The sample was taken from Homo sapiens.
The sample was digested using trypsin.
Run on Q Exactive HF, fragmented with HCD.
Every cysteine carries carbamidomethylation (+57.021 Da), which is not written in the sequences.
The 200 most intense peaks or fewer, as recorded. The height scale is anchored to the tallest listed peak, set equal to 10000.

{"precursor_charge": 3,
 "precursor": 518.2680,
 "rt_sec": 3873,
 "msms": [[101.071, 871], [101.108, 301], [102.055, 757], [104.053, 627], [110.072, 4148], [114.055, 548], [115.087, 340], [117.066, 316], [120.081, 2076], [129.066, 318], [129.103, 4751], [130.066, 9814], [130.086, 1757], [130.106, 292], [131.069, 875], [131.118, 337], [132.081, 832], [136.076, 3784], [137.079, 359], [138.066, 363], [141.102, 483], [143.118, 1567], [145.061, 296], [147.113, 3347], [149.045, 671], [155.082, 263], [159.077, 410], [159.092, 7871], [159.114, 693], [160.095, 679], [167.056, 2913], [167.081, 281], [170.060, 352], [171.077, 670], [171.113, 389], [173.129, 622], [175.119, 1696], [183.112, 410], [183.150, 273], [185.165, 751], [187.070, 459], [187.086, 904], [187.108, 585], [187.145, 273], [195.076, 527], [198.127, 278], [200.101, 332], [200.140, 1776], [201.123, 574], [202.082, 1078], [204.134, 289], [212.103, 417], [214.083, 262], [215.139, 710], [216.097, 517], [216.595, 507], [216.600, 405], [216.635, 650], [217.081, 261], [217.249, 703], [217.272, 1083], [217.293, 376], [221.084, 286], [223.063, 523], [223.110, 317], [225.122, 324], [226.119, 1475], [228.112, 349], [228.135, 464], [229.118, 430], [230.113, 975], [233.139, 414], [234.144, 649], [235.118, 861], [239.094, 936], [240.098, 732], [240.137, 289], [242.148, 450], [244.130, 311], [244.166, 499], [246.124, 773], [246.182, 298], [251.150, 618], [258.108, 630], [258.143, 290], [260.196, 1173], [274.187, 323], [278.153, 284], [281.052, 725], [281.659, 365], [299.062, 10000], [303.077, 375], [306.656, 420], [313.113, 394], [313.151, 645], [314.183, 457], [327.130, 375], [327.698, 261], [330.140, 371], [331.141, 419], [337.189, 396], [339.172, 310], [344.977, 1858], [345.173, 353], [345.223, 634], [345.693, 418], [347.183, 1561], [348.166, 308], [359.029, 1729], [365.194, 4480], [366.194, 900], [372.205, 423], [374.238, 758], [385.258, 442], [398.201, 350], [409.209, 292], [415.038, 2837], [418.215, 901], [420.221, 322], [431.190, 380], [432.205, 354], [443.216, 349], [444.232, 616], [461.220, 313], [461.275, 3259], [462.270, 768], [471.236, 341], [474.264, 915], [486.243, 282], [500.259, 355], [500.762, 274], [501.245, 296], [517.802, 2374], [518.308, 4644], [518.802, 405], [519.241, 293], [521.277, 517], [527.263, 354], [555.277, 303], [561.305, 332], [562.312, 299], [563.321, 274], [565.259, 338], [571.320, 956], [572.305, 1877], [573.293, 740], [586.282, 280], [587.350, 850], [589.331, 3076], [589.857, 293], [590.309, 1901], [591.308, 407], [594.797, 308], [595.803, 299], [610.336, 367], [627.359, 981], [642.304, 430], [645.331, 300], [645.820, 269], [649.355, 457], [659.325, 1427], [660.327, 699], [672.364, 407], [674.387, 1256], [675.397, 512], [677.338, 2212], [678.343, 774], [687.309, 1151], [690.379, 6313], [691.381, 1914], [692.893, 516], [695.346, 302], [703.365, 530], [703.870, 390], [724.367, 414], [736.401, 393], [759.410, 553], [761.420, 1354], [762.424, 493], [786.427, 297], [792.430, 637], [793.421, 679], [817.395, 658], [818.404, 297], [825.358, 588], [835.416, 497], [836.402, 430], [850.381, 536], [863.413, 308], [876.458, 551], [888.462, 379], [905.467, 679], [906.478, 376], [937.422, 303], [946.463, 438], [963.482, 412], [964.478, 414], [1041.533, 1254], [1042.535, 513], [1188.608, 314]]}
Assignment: NLHPQSWTQSNIK (0.99)
Chemical formula: C68H105N21O21 | Intensity explained: 35% | Backbone bonds with an ion: 10 of 12 | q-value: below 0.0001 | From protein: Leucine--tRNA ligase, mitochondrial (LARS2, Q15031) | Location: 143-155 | Taxon: Homo sapiens
Labelled peaks:
ion	m/z
y1+	147.113
y2+	260.196
y3+	374.238
y4+	461.275
y5+	589.331
y6+	690.379
y6++	345.693
y7+	876.458
y8+	963.482
y10+	1188.608
b2+	228.135
b3+	365.194
b5+	590.309
b6+	677.338
b6++	339.172
b7+	863.413
y1-H2O+	129.103
y1-NH3+	130.086
y5-H2O+	571.320
y6-H2O+	672.364
b3-H2O+	347.183
b3-NH3+	348.166
b4-H2O+	444.232
b6-H2O+	659.325
b8-H2O+	946.463
a2+	200.140
a5+	562.312
int. PQS	313.151
int. QSN	330.140
int. TQSN	431.190
Q immonium	101.071
K immonium	101.108
H immonium	110.072
W immonium	159.092
y1-H2O+ isotope	130.106
W immonium isotope	160.095
b3+ isotope	366.194
b5+ isotope	591.308
b6-H2O+ isotope	660.327
b6+ isotope	678.343
y6+ isotope	691.381
y8+ isotope	964.478